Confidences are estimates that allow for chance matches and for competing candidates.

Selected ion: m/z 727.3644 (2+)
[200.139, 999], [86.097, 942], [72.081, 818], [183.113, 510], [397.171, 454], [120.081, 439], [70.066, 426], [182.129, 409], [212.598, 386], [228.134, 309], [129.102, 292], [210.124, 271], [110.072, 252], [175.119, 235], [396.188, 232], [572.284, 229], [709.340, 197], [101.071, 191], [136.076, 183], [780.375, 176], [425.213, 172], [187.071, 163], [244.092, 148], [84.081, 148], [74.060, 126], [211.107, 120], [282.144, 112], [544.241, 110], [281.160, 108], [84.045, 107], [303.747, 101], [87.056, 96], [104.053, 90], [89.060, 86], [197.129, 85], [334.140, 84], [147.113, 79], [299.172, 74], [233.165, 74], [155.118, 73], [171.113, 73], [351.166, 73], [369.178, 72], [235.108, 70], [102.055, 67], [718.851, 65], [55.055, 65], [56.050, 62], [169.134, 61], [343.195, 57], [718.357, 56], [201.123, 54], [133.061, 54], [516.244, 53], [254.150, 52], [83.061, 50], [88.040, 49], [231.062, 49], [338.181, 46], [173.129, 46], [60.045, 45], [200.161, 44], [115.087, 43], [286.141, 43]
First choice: QVADFIAHFSYR, probability 99%
Calculated mass: 1452.7150 Da; Precursor mass error: -0.5 ppm; Matched intensity: 65%; Backbone bonds with an ion: 8 of 11; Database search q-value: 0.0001; Protein's organism: Fructobacillus tropaeoli; Residues whose order the peaks leave open: Q1-V2, D4-I6
Annotated peaks:
[200.139, 999] <a2>, [86.097, 942] <imm L/I>, [72.081, 818] <imm V>, [183.113, 510] <none>, [397.171, 454] <b4-NH3>, [120.081, 439] <imm F>, [70.066, 426] <none>, [182.129, 409] <none>, [212.598, 386] <none>, [228.134, 309] <b2>, [129.102, 292] <none>, [210.124, 271] <b2-H2O>, [110.072, 252] <imm H>, [175.119, 235] <y1>, [396.188, 232] <b4-H2O>, [572.284, 229] <y4>, [709.340, 197] <y5>, [101.071, 191] <a1>, [136.076, 183] <imm Y>, [780.375, 176] <y6>, [425.213, 172] <y3>, [187.071, 163] <int(AD)>, [244.092, 148] <none>, [84.081, 148] <none>, [74.060, 126] <none>, [211.107, 120] <b2-NH3>, [282.144, 112] <b3-NH3>, [544.241, 110] <b5-NH3>, [281.160, 108] <b3-H2O>, [84.045, 107] <imm Q-NH3>, [303.747, 101] <none>, [87.056, 96] <none>, [104.053, 90] <none>, [89.060, 86] <none>, [197.129, 85] <none>, [334.140, 84] <int(ADF)>, [147.113, 79] <none>, [299.172, 74] <b3>, [233.165, 74] <none>, [155.118, 73] <none>, [171.113, 73] <int(VA)>, [351.166, 73] <none>, [369.178, 72] <none>, [235.108, 70] <int(FS)>, [102.055, 67] <none>, [718.851, 65] <p-NH3²⁺>, [55.055, 65] <none>, [56.050, 62] <none>, [169.134, 61] <none>, [343.195, 57] <none>, [718.357, 56] <p-H2O²⁺>, [201.123, 54] <none>, [133.061, 54] <none>, [516.244, 53] <none>, [254.150, 52] <none>, [83.061, 50] <none>, [88.040, 49] <imm D>, [231.062, 49] <none>, [338.181, 46] <y2>, [173.129, 46] <none>, [60.045, 45] <imm S>, [200.161, 44] <none>, [115.087, 43] <none>, [286.141, 43] <int(VAD)>

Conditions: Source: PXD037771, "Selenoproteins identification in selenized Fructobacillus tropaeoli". The sample under study is from Fructobacillus tropaeoli. Recorded for this sample: strain: CRL 2034; material: cell-free extract; medium: MRSf; time: 24 h growth; extract: size-exclusion chromatography selenium peak fraction, trypsin digest. The proteins had been digested by trypsin. MS/MS on Q Exactive HF, fragmentation by HCD.